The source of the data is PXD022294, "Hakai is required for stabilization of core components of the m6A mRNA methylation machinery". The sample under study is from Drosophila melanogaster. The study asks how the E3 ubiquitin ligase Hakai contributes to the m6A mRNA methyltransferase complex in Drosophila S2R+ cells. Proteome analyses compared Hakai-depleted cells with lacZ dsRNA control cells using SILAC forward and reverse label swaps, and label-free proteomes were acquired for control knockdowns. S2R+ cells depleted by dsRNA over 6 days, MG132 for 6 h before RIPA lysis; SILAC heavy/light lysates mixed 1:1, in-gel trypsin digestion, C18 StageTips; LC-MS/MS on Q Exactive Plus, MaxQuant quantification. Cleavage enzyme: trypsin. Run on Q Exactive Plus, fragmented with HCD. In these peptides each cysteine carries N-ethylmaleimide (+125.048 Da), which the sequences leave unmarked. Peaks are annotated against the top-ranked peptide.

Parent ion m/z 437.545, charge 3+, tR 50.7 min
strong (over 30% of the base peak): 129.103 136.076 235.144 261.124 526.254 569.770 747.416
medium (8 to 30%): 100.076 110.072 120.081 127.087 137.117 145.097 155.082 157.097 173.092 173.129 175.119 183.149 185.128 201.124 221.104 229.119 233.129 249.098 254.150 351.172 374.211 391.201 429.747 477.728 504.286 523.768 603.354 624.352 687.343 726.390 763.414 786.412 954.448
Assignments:
185.128  y1+ +R(+10.01)
726.390  y5+
954.448  y6+ +C
477.728  y6++
526.254  y7++ +P
351.172  y7+++
569.770  y8++ +S
173.092  b2+ +AT
155.082  b2-H2O+
145.097  a2+
120.081  Imm-F
Match: ATSPCEEFK(+8.01)R(+10.01), 99%
Elemental formula: C43[13C]12H85N9[15N]6O19S | Share of listed intensity explained: 36% | Measured neutral mass: 1309.613 Da | Order taken from the database: A1-T2, E6-K9